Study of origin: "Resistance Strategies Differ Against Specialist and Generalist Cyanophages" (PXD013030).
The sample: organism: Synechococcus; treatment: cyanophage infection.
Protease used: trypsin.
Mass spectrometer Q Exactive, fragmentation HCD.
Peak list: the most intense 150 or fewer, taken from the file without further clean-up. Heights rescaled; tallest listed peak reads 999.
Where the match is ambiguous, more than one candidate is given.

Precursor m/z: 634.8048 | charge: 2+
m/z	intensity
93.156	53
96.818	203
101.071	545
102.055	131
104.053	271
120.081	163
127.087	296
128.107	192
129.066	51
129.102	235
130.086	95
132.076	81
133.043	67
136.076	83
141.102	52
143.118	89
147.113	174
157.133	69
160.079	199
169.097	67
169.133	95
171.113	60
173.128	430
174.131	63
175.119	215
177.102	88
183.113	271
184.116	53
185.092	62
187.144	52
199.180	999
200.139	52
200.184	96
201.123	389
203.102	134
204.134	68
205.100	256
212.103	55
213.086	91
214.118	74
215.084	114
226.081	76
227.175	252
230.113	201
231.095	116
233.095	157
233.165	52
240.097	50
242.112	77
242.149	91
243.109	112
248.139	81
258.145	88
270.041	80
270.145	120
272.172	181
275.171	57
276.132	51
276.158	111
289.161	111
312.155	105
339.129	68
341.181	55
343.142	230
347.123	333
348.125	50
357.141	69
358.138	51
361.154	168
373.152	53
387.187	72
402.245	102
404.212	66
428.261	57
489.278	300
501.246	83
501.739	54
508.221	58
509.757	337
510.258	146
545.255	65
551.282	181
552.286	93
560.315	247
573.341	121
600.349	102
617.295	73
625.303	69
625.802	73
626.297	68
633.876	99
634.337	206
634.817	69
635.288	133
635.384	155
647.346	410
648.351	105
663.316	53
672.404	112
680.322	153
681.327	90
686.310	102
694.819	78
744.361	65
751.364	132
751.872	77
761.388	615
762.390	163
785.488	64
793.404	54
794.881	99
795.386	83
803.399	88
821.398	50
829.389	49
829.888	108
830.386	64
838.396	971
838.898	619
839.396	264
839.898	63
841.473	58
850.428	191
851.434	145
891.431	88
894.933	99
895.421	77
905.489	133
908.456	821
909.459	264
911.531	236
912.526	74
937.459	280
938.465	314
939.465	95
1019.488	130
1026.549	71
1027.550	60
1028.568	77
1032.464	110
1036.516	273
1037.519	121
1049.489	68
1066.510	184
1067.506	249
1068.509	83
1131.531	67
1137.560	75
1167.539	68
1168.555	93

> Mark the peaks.
175.119,y1+ +R
289.161,y2+ +N
402.245,y3+ +L
489.278,y4+ +S
560.315,y5+ +A
647.346,y6+ +S
761.388,y7+ +N
908.456,y8+ +F
1036.516,y9+ +Q
1137.560,y10+ +T
233.095,b2+ +MT
361.154,b3+ +Q
508.221,b4+ +F
744.361,y7-NH3+
891.431,y8-NH3+
1019.488,y9-NH3+
509.757,y9-H2O++
215.084,b2-H2O+
343.142,b3-H2O+
205.100,a2+
625.802,prec-H2O++
101.071,Q immonium
104.053,M immonium
120.081,F immonium
510.258,y9-H2O++ iso1
648.351,y6+ iso1
762.390,y7+ iso1
909.459,y8+ iso1
1037.519,y9+ iso1

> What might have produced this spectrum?
1) MTQFNSASLNR - 0.99

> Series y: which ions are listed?
y1, y2, y3, y4, y5, y6, y7, y8, y9 and y10.

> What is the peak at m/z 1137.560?
m/z 1137.560: y10+, the last 10 residues (TQFNSASLNR), charge 1+.